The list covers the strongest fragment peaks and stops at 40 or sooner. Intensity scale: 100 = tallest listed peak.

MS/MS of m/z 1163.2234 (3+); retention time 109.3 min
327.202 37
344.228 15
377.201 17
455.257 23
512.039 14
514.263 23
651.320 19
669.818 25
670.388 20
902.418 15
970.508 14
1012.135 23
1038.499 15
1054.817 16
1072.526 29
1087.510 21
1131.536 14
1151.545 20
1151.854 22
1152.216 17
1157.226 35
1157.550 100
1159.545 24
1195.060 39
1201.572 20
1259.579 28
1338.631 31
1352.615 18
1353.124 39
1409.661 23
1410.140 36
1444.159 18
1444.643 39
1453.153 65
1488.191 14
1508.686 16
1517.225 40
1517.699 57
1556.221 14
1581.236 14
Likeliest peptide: LNVQKSNWEAGNTFTC[Carbamidomethyl]SVLHEGLHNHHTEK, near certain, 99%
Modifications: carbamidomethylation on C16; Formula: C150H227N47O48S; Bonds covered: 16 of 29; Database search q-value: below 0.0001; Observed mass: 3486.648 Da; Order taken from the database: L1-N2, G11-L19, G22-L23, H24-N25, T28-K30
Peaks accounted for:
327.202 37 b3
344.228 15 unassigned
377.201 17 y3
455.257 23 b4
512.039 14 unassigned
514.263 23 y4
651.320 19 y5
669.818 25 y11^2
670.388 20 b6
902.418 15 y7
970.508 14 b8
1012.135 23 unassigned
1038.499 15 unassigned
1054.817 16 unassigned
1072.526 29 y9
1087.510 21 y28^3
1131.536 14 unassigned
1151.545 20 unassigned
1151.854 22 unassigned
1152.216 17 unassigned
1157.226 35 prec-H2O^3
1157.550 100 prec-NH3^3
1159.545 24 y20^2
1195.060 39 y21^2
1201.572 20 y10
1259.579 28 y22^2
1338.631 31 y11
1352.615 18 y23^2
1353.124 39 y23^2 13C
1409.661 23 unassigned
1410.140 36 unassigned
1444.159 18 y25-H2O^2
1444.643 39 y25-NH3^2
1453.153 65 y25^2
1488.191 14 unassigned
1508.686 16 y26-NH3^2
1517.225 40 unassigned
1517.699 57 unassigned
1556.221 14 b27^2
1581.236 14 y27^2

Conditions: The study covers Homo sapiens and Mus musculus. Digestion enzyme: trypsin. Analysis was carried out on Q Exactive.